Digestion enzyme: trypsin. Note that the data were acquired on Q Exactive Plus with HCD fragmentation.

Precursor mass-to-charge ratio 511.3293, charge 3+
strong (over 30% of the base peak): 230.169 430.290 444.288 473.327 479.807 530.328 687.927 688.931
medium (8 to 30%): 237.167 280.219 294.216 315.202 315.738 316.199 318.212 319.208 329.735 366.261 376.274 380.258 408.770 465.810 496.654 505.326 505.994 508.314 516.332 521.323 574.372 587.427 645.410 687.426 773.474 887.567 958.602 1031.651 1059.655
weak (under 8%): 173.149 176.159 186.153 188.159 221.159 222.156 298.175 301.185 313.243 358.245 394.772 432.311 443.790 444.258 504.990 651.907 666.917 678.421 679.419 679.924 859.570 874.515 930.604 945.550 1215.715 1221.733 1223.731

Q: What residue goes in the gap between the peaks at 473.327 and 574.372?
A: Difference 101.045, in line with threonine (T) (residue mass 101.048).

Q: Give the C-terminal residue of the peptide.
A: Lysine, i.e. K.

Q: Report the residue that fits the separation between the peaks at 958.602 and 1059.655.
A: Gap: 101.053 | Match: threonine (T) | Residue mass: 101.048

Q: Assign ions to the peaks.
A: 376.274 = y1, 473.327 = y2, 237.167 = y2^2, 574.372 = y3, 645.410 = y4, 773.474 = y6, 874.515 = y7, 945.550 = y8, 587.427 = b1, 294.216 = b1^2, 329.735 = b2^2, 380.258 = b3^2, 408.770 = b4^2, 887.567 = b5, 444.288 = b5^2, 958.602 = b6, 479.807 = b6^2, 1059.655 = b7, 530.328 = b7^2, 521.323 = b7-18^2, 859.570 = a5, 930.604 = a6, 1031.651 = a7, 505.326 = prec-18^3, 230.169 = intact tag

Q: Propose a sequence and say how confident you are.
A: [+229.1629]-K[+229.1629]ATGAATPK[+229.1629] (prob. 0.99)

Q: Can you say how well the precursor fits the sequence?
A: Calculated m/z 511.3307 implies an error of -2.7 ppm.

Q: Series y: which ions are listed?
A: y1, y2, y3, y4, y6, y7 and y8.